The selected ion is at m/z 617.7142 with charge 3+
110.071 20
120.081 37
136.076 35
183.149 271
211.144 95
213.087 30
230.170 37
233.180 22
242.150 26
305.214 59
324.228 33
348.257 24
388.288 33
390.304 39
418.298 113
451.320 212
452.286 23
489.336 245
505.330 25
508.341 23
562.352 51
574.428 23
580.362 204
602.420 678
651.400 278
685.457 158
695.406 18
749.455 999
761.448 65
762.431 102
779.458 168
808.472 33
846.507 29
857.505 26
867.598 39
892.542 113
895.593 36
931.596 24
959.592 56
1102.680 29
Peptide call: (tmtpro)-IALM(ox)PLLQAEK(tmtpro)
Reliability: secure
Chemical formula: C72[13C]14H149N15[15N]4O22S | Mass error: +0.6 ppm | Explained intensity: 91% | Bonds covered: 10 of 10 | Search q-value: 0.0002
Assignments: 749.455 -> b4+ | 602.420 -> b3+ | 651.400 -> y3+ | 183.149 -> internal-PL-CO | 489.336 -> b2+ | 451.320 -> y1+ | 580.362 -> y2+ | 779.458 -> y4+ | 685.457 -> b4-CH4SO+ | 418.298 -> b1+ | 892.542 -> y5+ | 762.431 -> y4-NH3+ | 211.144 -> internal-PL | 761.448 -> y4-H2O+ | 305.214 -> tag ion | 959.592 -> b6+ | 562.352 -> y2-H2O+ | 390.304 -> a1+ | 895.593 -> b6-CH4SO+ | 324.228 -> internal-PLL | 846.507 -> b5+ | 1102.680 -> y7+ | 242.150 -> internal-LQ | 931.596 -> a6+ | 574.428 -> a3+ | 452.286 -> internal-PLLQ

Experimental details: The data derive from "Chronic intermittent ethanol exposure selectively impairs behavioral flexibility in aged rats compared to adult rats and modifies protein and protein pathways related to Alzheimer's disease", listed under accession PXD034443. Origin (species): Rattus norvegicus. Sample conditions: material: hippocampus; time: young adult (8 weeks old at start); tmt mix: ethanol gavage and water gavage rats; fraction: 23. enzyme=trypsin. Acquisition instrument: Q Exactive HF.